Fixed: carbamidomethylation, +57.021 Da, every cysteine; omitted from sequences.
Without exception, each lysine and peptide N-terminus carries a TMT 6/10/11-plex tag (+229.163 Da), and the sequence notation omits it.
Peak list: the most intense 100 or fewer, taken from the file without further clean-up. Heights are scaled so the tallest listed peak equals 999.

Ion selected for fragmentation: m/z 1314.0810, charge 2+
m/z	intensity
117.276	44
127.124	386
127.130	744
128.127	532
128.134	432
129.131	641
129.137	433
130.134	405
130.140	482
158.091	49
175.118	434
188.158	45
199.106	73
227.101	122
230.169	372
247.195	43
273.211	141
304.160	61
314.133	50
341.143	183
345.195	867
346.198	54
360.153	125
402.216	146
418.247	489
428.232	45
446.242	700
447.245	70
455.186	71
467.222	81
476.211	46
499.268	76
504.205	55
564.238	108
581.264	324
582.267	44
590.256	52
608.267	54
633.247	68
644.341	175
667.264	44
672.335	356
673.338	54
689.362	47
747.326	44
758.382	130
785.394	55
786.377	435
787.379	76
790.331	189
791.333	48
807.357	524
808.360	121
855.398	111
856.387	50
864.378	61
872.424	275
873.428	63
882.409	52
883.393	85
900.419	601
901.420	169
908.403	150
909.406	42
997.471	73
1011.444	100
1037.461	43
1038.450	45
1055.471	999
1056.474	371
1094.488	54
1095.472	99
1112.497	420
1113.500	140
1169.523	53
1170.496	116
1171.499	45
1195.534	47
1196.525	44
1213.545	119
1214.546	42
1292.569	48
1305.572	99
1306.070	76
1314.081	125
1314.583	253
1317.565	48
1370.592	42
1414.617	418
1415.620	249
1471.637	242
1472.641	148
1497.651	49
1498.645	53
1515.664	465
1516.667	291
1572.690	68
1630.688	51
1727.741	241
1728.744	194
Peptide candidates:
1. DTPENNPDTPFDFTPENYER 99%
PTMs: only the fixed ones
Elemental formula: C112[13C]4H164N27[15N]O42
Cleavages seen: 17 of 19
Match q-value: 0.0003
Observed mass: 2626.147 Da
Residues the ladder does not order: P3-E4, P15-E16
Peaks accounted for: reporter = 127.124; reporter = 127.130; reporter = 128.127; reporter = 128.134; reporter = 129.131; reporter = 129.137; reporter = 130.134; reporter = 130.140; y1-17 = 158.091; y1 = 175.118; int. TP = 199.106; int. PE = 227.101; whole tag = 230.169; y2 = 304.160; int. PDT = 314.133; int. PEN = 341.143; b1 = 345.195; b1 iso1 = 346.198; int. PFD = 360.153; a2 = 418.247; b2-18 = 428.232; b2 = 446.242; b2 iso1 = 447.245; int. PENN = 455.186; y3 = 467.222; int. PENY = 504.205; y4-17 = 564.238; y4 = 581.264; y4 iso1 = 582.267; int. PFDFT = 608.267; int. PENYE = 633.247; a4 = 644.341; int. PENNPD = 667.264; b4 = 672.335; b4 iso1 = 673.338; a5 = 758.382; b5 = 786.377; b5 iso1 = 787.379; y6-17 = 790.331; y6-17 iso1 = 791.333; y6 = 807.357; y6 iso1 = 808.360; y14^2 = 864.378; a6 = 872.424; a6 iso1 = 873.428; b6-18 = 882.409; b6-17 = 883.393; b6 = 900.419; b6 iso1 = 901.420; y7 = 908.403; y7 iso1 = 909.406; b7 = 997.471; y8-18 = 1037.461; y8-17 = 1038.450; y8 = 1055.471; y8 iso1 = 1056.474; b8-18 = 1094.488; b8-17 = 1095.472; b8 = 1112.497; b8 iso1 = 1113.500; y9 = 1170.496; y9 iso1 = 1171.499; b9-18 = 1195.534; b9 = 1213.545; b9 iso1 = 1214.546; precursor-17^2 = 1305.572; precursor-17^2 iso1 = 1306.070; precursor^2 = 1314.081; precursor^2 iso1 = 1314.583; y10 = 1317.565; y11 = 1414.617; y11 iso1 = 1415.620; y12-18 = 1497.651; y12-17 = 1498.645; y12 = 1515.664; y12 iso1 = 1516.667; b12 = 1572.690; y13 = 1630.688; y14 = 1727.741; y14 iso1 = 1728.744

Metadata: The protease used was trypsin. Ions fragmented via HCD.